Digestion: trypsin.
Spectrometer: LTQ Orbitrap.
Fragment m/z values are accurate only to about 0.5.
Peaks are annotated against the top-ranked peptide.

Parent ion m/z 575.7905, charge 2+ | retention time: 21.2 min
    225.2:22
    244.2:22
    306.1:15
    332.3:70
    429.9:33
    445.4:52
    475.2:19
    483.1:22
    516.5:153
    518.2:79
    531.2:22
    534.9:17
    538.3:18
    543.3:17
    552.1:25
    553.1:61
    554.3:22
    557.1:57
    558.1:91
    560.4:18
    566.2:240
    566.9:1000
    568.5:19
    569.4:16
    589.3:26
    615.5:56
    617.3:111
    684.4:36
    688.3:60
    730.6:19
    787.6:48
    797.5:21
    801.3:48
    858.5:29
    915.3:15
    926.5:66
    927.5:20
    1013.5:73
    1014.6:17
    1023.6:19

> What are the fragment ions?
y3	332.3
y9++	429.9
y4	445.4
y5	516.5
b5-H2O	518.2
precursor-H2O++	566.9
y6	615.5
b6-H2O	617.3
y8	787.6
y9	858.5

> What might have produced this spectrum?
EYAGDVALNAK
Reliability: high
Alternatives: none in contention

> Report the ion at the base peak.
The peak at m/z 566.9 comes from precursor-H2O++, that is, the whole peptide after loss of water.

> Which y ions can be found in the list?
y3, y4, y5, y6, y8 and y9.

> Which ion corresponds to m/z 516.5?
The peak at m/z 516.5 comes from y5, that is, the last 5 residues (ALNAK), charge 1+.

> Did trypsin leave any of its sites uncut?
No missed sites.